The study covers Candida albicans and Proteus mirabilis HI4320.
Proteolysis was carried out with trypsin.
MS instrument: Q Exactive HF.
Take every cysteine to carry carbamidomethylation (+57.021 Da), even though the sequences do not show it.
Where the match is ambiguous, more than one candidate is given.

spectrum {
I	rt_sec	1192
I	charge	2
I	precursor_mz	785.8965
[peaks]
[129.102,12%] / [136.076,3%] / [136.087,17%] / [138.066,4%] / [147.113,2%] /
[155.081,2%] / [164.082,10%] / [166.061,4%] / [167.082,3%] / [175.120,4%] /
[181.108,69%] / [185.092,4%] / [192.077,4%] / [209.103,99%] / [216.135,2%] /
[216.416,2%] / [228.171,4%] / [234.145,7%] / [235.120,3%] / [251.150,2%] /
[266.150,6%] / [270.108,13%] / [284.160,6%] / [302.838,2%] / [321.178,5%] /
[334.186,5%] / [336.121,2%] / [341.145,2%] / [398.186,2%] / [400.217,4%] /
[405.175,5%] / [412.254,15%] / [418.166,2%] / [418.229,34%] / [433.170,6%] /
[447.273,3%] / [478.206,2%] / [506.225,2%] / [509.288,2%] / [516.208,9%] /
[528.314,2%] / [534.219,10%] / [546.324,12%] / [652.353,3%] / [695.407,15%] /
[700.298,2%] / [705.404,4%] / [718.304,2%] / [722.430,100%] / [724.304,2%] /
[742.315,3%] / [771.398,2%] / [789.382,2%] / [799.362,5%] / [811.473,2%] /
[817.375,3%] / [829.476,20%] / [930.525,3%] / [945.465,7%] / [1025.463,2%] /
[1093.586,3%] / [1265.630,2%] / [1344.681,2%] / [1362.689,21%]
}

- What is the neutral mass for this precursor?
  Subtract 1.00728 from the m/z and multiply the result by 2: 1569.778 Da.

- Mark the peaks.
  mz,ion
129.102,y1-H2O
136.076,immonium Y
147.113,y1
155.081,int(PG)
167.082,int(PS-H2O)
181.108,a2
185.092,int(PS)
209.103,b2
216.135,y2-H2O
228.171,int(VK)
234.145,y2
266.150,int(PSV-H2O)
270.108,int(PGD)
284.160,int(PSV)
321.178,y3
336.121,int(GDY)
341.145,int(APGD)
400.217,y4-H2O
412.254,int(PSVK)
418.229,y4
433.170,int(PGDY)
478.206,b5
528.314,y5-H2O
534.219,int(PGDYT)
546.324,y5
724.304,b7-H2O
742.315,b7
811.473,y8-H2O
829.476,y8
930.525,y9
1025.463,b10
1093.586,y10
1265.630,y12
1344.681,y13-H2O
1362.689,y13

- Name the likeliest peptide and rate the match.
  HAPGDYTPSVKPSSK
Match confidence: 0.99

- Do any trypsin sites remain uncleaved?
  Zero.

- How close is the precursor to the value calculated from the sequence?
  By calculation the m/z is 785.8966, which means an error of -0.2 ppm.